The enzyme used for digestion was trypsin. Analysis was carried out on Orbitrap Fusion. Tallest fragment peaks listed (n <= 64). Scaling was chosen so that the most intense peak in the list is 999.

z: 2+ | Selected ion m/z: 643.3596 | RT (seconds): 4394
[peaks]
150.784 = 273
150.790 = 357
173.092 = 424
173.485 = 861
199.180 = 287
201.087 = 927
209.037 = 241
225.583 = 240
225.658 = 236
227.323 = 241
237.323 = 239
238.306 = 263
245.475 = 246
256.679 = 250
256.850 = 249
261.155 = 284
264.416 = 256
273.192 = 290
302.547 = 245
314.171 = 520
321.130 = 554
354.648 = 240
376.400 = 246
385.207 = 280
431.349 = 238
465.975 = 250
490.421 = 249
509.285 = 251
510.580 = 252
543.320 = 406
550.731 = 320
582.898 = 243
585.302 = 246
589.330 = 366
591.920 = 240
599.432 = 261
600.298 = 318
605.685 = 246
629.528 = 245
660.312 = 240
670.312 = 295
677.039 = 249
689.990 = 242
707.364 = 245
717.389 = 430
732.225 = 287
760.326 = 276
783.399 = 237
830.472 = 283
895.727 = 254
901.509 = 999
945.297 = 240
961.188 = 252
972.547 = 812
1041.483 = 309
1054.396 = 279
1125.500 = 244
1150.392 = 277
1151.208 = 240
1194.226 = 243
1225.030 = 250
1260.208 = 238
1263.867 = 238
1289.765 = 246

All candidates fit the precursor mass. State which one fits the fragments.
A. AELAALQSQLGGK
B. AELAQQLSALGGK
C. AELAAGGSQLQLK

Answer: A
For the b and y ions, the match counts are 10 for A, 7 for B and 7 for C.

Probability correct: 99%
Fragment assignments: 173.092 -> a2; 201.087 -> b2; 261.155 -> y3; 314.171 -> b3; 385.207 -> b4; 543.320 -> y11(2+); 589.330 -> y6; 717.389 -> y7; 830.472 -> y8; 901.509 -> y9; 972.547 -> y10